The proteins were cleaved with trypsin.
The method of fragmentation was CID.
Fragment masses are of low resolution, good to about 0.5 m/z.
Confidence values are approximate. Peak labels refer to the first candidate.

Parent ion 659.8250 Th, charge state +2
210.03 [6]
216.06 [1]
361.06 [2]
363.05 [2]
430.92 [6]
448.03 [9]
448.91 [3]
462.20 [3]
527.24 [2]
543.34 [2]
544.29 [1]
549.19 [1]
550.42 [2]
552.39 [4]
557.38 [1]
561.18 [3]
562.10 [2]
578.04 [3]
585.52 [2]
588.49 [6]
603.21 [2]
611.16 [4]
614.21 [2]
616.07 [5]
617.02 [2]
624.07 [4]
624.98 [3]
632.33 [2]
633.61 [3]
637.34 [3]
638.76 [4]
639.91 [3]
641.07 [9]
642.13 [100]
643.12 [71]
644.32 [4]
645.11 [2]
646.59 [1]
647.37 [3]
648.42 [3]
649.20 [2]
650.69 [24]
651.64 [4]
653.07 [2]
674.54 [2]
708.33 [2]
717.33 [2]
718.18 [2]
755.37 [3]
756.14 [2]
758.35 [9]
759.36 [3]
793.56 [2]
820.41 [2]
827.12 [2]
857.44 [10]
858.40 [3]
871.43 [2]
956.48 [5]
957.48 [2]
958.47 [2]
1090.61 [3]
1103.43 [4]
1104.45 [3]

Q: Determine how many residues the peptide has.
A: The peptide has 11 residues.

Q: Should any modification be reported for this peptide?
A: No.

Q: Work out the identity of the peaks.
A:
| m/z | ion |
|---|---|
| 650.69 | parent-H2O++ |
| 857.44 | y7 |
| 448.03 | y4 |
| 758.35 | y6 |
| 956.48 | y8 |
| 552.39 | y9++ |
| 611.16 | y5 |
| 1103.43 | y9 |
| 462.20 | b4 |
| 448.91 | y4 13C |
| 561.18 | b5 |
| 858.40 | y7 13C |
| 759.36 | y6 13C |
| 958.47 | b8 |
| 957.48 | y8 13C |
| 361.06 | y3 |
| 871.43 | b7 |

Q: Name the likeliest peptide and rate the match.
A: NTFVVFYSGER
ID confidence: very strong